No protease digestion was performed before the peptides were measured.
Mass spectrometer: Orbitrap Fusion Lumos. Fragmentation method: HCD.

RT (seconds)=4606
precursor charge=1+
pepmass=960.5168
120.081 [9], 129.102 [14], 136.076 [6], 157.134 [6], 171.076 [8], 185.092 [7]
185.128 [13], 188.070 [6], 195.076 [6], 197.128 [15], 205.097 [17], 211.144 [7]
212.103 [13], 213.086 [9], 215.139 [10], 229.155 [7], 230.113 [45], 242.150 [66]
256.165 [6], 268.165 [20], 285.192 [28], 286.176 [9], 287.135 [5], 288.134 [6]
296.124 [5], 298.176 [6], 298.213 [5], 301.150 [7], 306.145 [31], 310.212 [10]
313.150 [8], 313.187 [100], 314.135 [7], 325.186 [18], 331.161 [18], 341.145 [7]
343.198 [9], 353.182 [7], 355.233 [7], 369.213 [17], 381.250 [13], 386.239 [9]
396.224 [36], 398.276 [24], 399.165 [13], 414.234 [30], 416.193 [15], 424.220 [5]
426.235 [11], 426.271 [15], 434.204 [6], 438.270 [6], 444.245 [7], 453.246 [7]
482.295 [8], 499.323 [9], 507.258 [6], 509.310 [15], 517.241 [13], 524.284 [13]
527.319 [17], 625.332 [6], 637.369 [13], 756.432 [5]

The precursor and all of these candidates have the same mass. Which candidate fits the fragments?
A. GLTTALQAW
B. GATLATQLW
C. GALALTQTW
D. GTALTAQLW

C, that is, GALALTQTW.

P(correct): 0.99
Interpreted peaks:
205.097: y1
242.150: b3
256.165: ALA internal
268.165: ALT-H2O internal
285.192: a4
286.176: ALT internal
288.134: y2-H2O
298.213: LAL internal
306.145: y2
313.150: TQT-H2O internal
313.187: b4
325.186: LTQ-H2O internal
331.161: TQT internal
343.198: LTQ internal
398.276: a5
414.234: ALTQ internal
416.193: y3-H2O
426.271: b5
434.204: y3
444.245: LTQT internal
499.323: a6
509.310: b6-H2O
517.241: y4-H2O
527.319: b6
637.369: b7-H2O
756.432: b8